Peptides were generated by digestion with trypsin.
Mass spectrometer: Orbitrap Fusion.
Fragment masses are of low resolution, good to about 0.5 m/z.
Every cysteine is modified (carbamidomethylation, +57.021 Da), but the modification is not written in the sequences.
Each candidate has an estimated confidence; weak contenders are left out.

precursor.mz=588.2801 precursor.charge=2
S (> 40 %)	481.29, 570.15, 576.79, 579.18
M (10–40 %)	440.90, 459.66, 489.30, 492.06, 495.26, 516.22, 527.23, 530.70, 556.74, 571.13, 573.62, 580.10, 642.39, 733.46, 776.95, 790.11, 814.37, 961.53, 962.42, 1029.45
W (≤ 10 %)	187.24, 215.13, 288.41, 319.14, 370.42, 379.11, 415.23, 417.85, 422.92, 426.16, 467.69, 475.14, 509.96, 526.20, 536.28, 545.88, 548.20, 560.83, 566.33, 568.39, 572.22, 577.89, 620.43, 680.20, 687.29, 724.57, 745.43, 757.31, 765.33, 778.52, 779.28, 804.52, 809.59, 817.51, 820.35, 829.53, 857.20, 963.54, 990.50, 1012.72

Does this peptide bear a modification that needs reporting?
Modifications to report: none.

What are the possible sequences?
DVFGHMGLGDK, near certain, 99%

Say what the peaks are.
- 481.29: y9^2+
- 579.18: prec-H2O^2+
- 814.37: y8
- 961.53: y9
- 1029.45: b10
- 530.70: y10^2+
- 489.30: y5
- 962.42: y9 isotope
- 187.24: a2
- 757.31: y7
- 215.13: b2
- 620.43: y6
- 829.53: a8
- 687.29: b6
- 319.14: y3
- 415.23: y4-NH3

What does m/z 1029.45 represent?
You are looking at b10 at m/z 1029.45, which corresponds to the first 10 residues (DVFGHMGLGD), charge 1+.

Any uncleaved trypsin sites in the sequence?
Zero.

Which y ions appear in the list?
y3, y5, y6, y7, y8, y9 and y10.